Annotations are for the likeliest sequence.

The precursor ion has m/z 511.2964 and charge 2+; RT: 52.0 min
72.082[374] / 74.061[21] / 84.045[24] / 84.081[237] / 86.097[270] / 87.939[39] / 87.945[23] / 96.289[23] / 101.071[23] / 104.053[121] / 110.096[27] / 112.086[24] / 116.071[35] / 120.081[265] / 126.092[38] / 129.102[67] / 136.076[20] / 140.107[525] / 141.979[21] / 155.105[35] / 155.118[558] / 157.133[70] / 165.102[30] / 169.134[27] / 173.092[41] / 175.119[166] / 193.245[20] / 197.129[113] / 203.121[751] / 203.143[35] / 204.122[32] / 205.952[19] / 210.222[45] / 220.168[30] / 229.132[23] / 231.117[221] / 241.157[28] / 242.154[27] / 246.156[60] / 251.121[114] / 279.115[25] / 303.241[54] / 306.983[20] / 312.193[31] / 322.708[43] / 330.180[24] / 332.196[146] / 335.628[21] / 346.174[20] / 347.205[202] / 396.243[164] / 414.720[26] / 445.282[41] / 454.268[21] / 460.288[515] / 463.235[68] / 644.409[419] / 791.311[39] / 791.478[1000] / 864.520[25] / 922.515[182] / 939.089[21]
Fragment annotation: y_1 = 175.12 | y_2 = 246.16 | y_3 = 347.21 | y_4 = 460.29 | y_5 = 644.41 | y_5++ = 322.71 | y_6 = 791.48 | y_6++ = 396.24 | y_7 = 922.52 | b_2 = 231.12 | y_2-NH3 = 229.13 | y_3-NH3 = 330.18 | a_2 = 203.12 | int(TA) = 173.09 | int(MF-CO) = 251.12 | int(MF) = 279.12 | int(FK[Propionyl]) = 332.20 | int(FK[Propionyl]I) = 445.28 | int(MFK[Propionyl]) = 463.24 | imm. V = 72.08 | imm. T = 74.06 | imm. L/I = 86.10 | imm. M = 104.05 | imm. R-NH3 = 112.09 | imm. F = 120.08 | a_2 isotope = 204.12
Assignment: VMFK[Propionyl]ITAR
Assignment confidence: strong
Next best: n/a
Modified residues: propionylation on K4 | Calculated monoisotopic mass: 1020.5790 Da | Precursor error: -0.8 ppm | Explained intensity: 69% | Cleavages seen: 7 of 7 | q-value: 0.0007

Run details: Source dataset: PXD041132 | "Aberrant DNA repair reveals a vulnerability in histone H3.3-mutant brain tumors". This sample is of Homo sapiens origin. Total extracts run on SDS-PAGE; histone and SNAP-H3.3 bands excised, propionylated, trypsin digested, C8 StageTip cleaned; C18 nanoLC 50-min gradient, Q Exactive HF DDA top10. The sample: strain: U2OS; material: cells (histone gel bands from total extract). The sample was digested using trypsin. Instrument: Q Exactive HF (fragmentation by HCD).